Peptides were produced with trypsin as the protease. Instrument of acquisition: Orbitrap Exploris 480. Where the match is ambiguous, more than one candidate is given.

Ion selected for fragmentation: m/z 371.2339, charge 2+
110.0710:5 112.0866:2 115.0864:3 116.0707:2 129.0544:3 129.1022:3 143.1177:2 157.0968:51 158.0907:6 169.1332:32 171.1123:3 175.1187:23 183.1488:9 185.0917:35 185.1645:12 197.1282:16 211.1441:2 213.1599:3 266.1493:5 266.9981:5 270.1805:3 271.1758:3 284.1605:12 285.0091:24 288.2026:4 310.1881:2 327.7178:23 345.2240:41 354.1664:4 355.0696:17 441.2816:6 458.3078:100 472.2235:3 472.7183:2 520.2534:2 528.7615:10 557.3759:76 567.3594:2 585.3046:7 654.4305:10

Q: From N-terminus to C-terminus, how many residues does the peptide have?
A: 7 residues long.

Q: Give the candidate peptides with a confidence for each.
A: SPVLGLR
Estimated probability: 99%

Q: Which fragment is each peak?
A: 175.12: y1+ | 288.20: y2+ | 345.22: y3+ | 458.31: y4+ | 557.38: y5+ | 654.43: y6+ | 327.72: y6++ | 185.09: b2+ | 284.16: b3+ | 158.09: y1-NH3+ | 271.18: y2-NH3+ | 441.28: y4-NH3+ | 266.15: b3-H2O+ | 157.10: a2+ | 143.12: int. LG-CO | 169.13: int. PV-CO | 171.11: int. LG | 185.16: int. VL-CO | 197.13: int. PV | 213.16: int. VL | 270.18: int. VLG | 112.09: imm(R-NH3)

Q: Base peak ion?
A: Assignment for m/z 458.3078: y4+, i.e. the last 4 residues (LGLR), charge 1+.

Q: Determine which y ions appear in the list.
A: y1, y2, y3, y4, y5 and y6.